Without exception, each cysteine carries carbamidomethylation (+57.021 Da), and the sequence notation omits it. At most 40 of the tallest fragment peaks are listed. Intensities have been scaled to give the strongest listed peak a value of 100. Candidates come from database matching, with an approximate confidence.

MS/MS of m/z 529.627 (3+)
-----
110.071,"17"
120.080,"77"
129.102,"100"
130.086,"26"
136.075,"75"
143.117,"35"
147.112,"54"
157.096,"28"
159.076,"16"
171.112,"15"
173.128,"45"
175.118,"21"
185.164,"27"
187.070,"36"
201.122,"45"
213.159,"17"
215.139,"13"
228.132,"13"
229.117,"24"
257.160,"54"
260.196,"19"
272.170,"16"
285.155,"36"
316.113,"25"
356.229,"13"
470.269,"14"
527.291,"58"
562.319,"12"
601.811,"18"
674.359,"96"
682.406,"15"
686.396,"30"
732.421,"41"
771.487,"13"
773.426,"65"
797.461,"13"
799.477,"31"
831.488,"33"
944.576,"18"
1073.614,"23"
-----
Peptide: VGEEVEIVGIKDTAK (0.99)
Modifications: none
Molecular formula: C69H119N17O25
Monoisotopic mass: 1585.8563 Da
Cleavages seen: 7 of 14
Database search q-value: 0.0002
Stretches of unproven order: V1-G2, E3-V5, G9-I10, K11-A14
Ions assigned:
129.10 → a2+
130.09 → y1-NH3+
147.11 → y1+
157.10 → b2+
201.12 → y2-NH3+
316.11 → internal-GEE
562.32 → y5+
732.42 → y7+
831.49 → y8+
944.58 → y9+
1073.61 → y10+

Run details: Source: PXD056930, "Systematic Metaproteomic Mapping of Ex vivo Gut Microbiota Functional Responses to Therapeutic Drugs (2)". Sample details: organism: human gut metagenome; material: feces (ex vivo cultured gut microbiota). The sample was digested using trypsin. Instrument: Orbitrap Exploris 480 (fragmentation by HCD).